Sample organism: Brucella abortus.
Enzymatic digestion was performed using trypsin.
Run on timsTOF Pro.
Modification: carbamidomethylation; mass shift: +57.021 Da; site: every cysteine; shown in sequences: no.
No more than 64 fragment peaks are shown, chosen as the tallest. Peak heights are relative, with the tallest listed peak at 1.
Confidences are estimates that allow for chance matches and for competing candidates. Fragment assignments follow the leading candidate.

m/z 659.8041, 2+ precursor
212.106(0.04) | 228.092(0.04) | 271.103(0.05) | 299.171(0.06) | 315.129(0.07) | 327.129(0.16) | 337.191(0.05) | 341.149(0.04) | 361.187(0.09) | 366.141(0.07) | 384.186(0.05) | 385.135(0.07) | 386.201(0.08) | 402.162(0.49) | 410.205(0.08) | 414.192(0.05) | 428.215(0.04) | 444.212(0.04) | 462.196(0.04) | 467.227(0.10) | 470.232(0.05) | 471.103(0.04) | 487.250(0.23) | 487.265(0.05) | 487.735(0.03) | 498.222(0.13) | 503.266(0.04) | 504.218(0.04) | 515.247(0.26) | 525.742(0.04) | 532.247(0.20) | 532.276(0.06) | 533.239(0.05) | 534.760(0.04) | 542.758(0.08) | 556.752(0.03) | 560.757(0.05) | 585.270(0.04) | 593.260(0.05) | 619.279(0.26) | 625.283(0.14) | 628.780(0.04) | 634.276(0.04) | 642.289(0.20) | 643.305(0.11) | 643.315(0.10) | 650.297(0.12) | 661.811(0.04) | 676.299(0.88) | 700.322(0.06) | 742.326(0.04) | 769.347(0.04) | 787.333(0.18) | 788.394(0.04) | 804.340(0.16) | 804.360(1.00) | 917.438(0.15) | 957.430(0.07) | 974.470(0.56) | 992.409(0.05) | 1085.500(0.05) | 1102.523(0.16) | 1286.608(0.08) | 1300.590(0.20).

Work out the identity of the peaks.
y3 +ADR at 361.187 | y5 +GN at 532.247 | y6 +S at 619.279 | y7 +G at 676.299 | y8 +Q at 804.360 | y9 +L at 917.438 | y10 +G at 974.470 | y10^2+ at 487.735 | y11 +Q at 1102.523 | b4 at 402.162 | b5 +L at 515.247 | b6 +Q at 643.305 | b7 +G at 700.322 | y8-NH3 at 787.333 | y10-NH3 at 957.430 | y11-NH3 at 1085.500 | y11-H2O^2+ at 542.758 | b3-H2O at 327.129 | b4-NH3 at 385.135 | b5-NH3 at 498.222 | b8-H2O at 769.347 | a5 at 487.250 | int(QGL) at 299.171 | int(LQGS) at 386.201

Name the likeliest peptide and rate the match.
DTQGLQGSGNADR (near certain)